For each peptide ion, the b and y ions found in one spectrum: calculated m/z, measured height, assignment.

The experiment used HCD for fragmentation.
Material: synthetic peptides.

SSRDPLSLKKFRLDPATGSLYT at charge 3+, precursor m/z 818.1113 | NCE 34
{120.07, 11.5} (y1+)
{283.13, 19.2} (y2+)
{331.17, 5.9} (b3+)
{446.20, 36.5} (b4+)
{708.41, 6.0} (b12++)
{743.37, 6.4} (b7+)
{822.47, 100.0} (b14++)
{856.45, 14.9} (b8+)
{984.55, 7.1} (b9+)
{985.54, 6.0} (b18++)
{1029.06, 12.1} (b19++)
{1085.60, 19.3} (b20++)

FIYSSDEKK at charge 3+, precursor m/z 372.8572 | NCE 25
{147.11, 28.2} (y1+)
{202.63, 8.1} (y3++)
{261.16, 18.1} (b2+)
{275.21, 17.7} (y2+)
{303.66, 4.5} (y5++)
{347.17, 14.1} (y6++)
{404.25, 12.3} (y3+)
{424.22, 2.0} (b3+)
{428.71, 94.5} (y7++)
{485.25, 20.7} (y8++)
{519.28, 10.0} (y4+)
{606.31, 51.3} (y5+)
{693.34, 100.0} (y6+)
{856.40, 17.2} (y7+)

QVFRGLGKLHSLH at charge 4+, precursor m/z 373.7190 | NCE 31
{156.08, 100.0} (y1+)
{228.13, 1.3} (b2+)
{247.13, 38.9} (y4++)
{269.16, 16.4} (y2+)
{294.67, 1.6} (b5++)
{303.67, 14.4} (y5++)
{351.21, 1.2} (b6++)
{356.19, 30.4} (y3+)
{373.22, 31.8} (y10+++)
{396.23, 17.6} (y7++)
{408.57, 1.6} (b11+++)
{422.25, 53.0} (y11+++)
{452.77, 1.8} (y8++)
{455.27, 15.4} (y12+++)
{481.28, 5.6} (y9++)
{493.25, 31.3} (y4+)
{531.30, 9.5} (b4+)
{588.33, 1.7} (b5+)
{606.34, 12.7} (y5+)
{612.35, 1.9} (b11++)
{791.45, 2.4} (y7+)

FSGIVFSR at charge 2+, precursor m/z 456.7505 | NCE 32
{175.12, 11.1} (y1+)
{235.11, 19.1} (b2+)
{254.65, 0.9} (y4++)
{262.15, 6.5} (y2+)
{292.13, 11.0} (b3+)
{405.21, 2.1} (b4+)
{409.22, 27.2} (y3+)
{504.28, 0.9} (b5+)
{508.29, 73.4} (y4+)
{621.37, 12.3} (y5+)
{678.39, 100.0} (y6+)
{765.43, 75.4} (y7+)

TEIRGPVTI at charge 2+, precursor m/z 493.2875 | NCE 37
{132.10, 85.6} (y1+)
{231.10, 48.0} (b2+)
{233.15, 100.0} (y2+)
{279.16, 8.1} (b5++)
{327.68, 9.1} (b6++)
{344.18, 4.3} (b3+)
{500.28, 34.1} (b4+)
{557.30, 47.6} (b5+)
{642.39, 21.3} (y6+)
{654.36, 10.6} (b6+)
{753.43, 99.4} (b7+)
{755.48, 58.2} (y7+)
{854.47, 25.8} (b8+)
{884.52, 8.0} (y8+)

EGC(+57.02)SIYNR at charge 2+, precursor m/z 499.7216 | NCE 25
{175.12, 5.9} (y1+)
{187.07, 4.0} (b2+)
{289.16, 18.4} (y2+)
{347.10, 7.8} (b3+)
{406.69, 16.4} (y6++)
{435.20, 7.3} (y7++)
{452.23, 100.0} (y3+)
{565.31, 26.0} (y4+)
{652.34, 50.7} (y5+)
{812.37, 5.8} (y6+)
{869.39, 3.5} (y7+)

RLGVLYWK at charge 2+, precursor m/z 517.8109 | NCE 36
{147.11, 36.6} (y1+)
{270.19, 2.4} (b5++)
{270.19, 2.4} (b2+)
{327.21, 2.1} (b3+)
{333.19, 31.4} (y2+)
{426.28, 21.1} (b4+)
{444.76, 1.7} (b7++)
{496.26, 5.5} (y3+)
{539.37, 71.0} (b5+)
{609.34, 1.2} (y4+)
{702.43, 100.0} (b6+)
{765.43, 1.6} (y6+)
{878.51, 0.7} (y7+)
{888.51, 15.2} (b7+)

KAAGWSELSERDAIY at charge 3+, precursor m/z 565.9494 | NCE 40
{182.08, 100.0} (y1+)
{200.14, 10.5} (b2+)
{271.18, 6.3} (b3+)
{295.17, 4.0} (y2+)
{328.20, 4.1} (b4+)
{514.28, 10.2} (b5+)
{601.31, 10.8} (b6+)
{608.31, 2.9} (b11++)
{637.33, 5.0} (y5+)
{665.82, 37.6} (b12++)
{701.34, 18.5} (b13++)
{730.35, 14.4} (b7+)
{766.37, 5.0} (y6+)
{843.44, 2.9} (b8+)
{853.41, 20.9} (y7+)
{966.49, 7.9} (y8+)
{1059.51, 2.8} (b10+)
{1095.53, 3.5} (y9+)

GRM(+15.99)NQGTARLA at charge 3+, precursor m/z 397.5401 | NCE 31
{203.14, 9.3} (y2+)
{214.13, 20.3} (b2+)
{238.11, 22.4} (b4++)
{359.24, 29.6} (y3+)
{361.17, 28.0} (b3+)
{430.28, 97.5} (y4+)
{475.21, 35.2} (b4+)
{531.32, 66.3} (y5+)
{588.35, 100.0} (y6+)

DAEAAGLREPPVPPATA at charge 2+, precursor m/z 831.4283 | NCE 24
{187.07, 0.9} (b2+)
{191.10, 0.9} (y2+)
{316.11, 1.2} (b3+)
{359.19, 2.3} (y4+)
{387.15, 2.5} (b4+)
{456.25, 100.0} (y5+)
{458.19, 2.5} (b5+)
{505.75, 1.0} (b10++)
{515.21, 1.5} (b6+)
{554.28, 1.0} (b11++)
{603.81, 1.8} (b12++)
{628.29, 1.3} (b7+)
{638.36, 0.6} (y13++)
{652.34, 4.6} (b13++)
{700.86, 0.8} (b14++)
{736.38, 1.2} (b15++)
{749.42, 7.5} (y8+)
{784.39, 4.8} (b8+)
{786.90, 2.8} (b16++)
{878.46, 0.8} (y9+)
{913.44, 9.1} (b9+)
{1010.49, 0.9} (b10+)
{1034.56, 3.4} (y10+)
{1147.65, 0.8} (y11+)
{1204.67, 3.9} (y12+)
{1206.61, 63.2} (b12+)
{1275.71, 1.6} (y13+)
{1303.66, 0.7} (b13+)
{1471.75, 0.4} (b15+)

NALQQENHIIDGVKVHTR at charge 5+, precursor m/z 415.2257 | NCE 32
{175.12, 25.7} (y1+)
{186.09, 24.8} (b2+)
{207.12, 12.4} (y3++)
{247.16, 1.5} (y6+++)
{256.65, 10.2} (y4++)
{266.16, 16.1} (y7+++)
{276.17, 28.3} (y2+)
{299.17, 20.0} (b3+)
{320.70, 41.8} (y5++)
{342.20, 3.6} (y9+++)
{370.23, 3.7} (y6++)
{398.74, 71.9} (y7++)
{413.23, 86.2} (y3+)
{425.58, 13.2} (y11+++)
{427.23, 4.3} (b4+)
{456.26, 62.5} (y8++)
{463.60, 11.9} (y12+++)
{506.61, 6.3} (y13+++)
{512.29, 100.0} (y4+)
{512.80, 47.9} (y9++)
{555.29, 3.4} (b5+)
{569.34, 19.5} (y10++)
{581.30, 6.0} (b10++)
{637.87, 7.1} (y11++)
{640.39, 56.6} (y5+)
{694.89, 3.1} (y12++)
{739.46, 1.6} (y6+)
{759.41, 3.2} (y13++)
{796.48, 17.8} (y7+)
{911.51, 19.6} (y8+)
{1024.59, 14.0} (y9+)

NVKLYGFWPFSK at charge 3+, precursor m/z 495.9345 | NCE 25
{147.11, 1.8} (y1+)
{214.12, 5.1} (b2+)
{234.14, 11.1} (y2+)
{239.64, 20.5} (y4++)
{309.68, 0.3} (b5++)
{332.68, 8.5} (y5++)
{338.19, 0.8} (b6++)
{342.21, 0.8} (b3+)
{381.21, 6.9} (y3+)
{406.21, 1.9} (y6++)
{411.73, 0.7} (b7++)
{434.72, 0.3} (y7++)
{455.30, 2.9} (b4+)
{478.27, 100.0} (y4+)
{504.77, 3.0} (b8++)
{516.25, 1.3} (y8++)
{553.30, 0.2} (b9++)
{572.79, 0.3} (y9++)
{618.36, 2.6} (b5+)
{636.84, 15.8} (y10++)
{664.35, 24.8} (y5+)
{670.35, 0.2} (b11++)
{675.38, 15.2} (b6+)
{686.38, 2.9} (y11++)
{811.41, 2.4} (y6+)
{822.45, 28.0} (b7+)
{868.44, 4.5} (y7+)
{1008.53, 2.2} (b8+)
{1031.50, 1.6} (y8+)
{1144.58, 1.1} (y9+)

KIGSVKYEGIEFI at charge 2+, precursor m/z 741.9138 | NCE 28
{132.10, 25.7} (y1+)
{242.19, 13.7} (b2+)
{279.17, 100.0} (y2+)
{299.21, 4.7} (b3+)
{386.24, 5.2} (b4+)
{408.21, 11.4} (y3+)
{453.26, 1.7} (b8++)
{481.77, 3.7} (b9++)
{485.31, 22.4} (b5+)
{521.30, 3.2} (y4+)
{538.31, 17.6} (b10++)
{602.83, 83.0} (b11++)
{613.40, 16.5} (b6+)
{676.37, 76.7} (b12++)
{707.36, 2.2} (y6+)
{776.47, 10.8} (b7+)
{870.42, 4.7} (y7+)
{905.51, 20.6} (b8+)
{962.53, 10.4} (b9+)
{998.52, 7.8} (y8+)
{1075.61, 45.8} (b10+)
{1097.59, 2.7} (y9+)
{1184.62, 2.7} (y10+)
{1204.66, 52.3} (b11+)
{1241.64, 25.8} (y11+)
{1351.73, 4.6} (b12+)
{1354.73, 8.1} (y12+)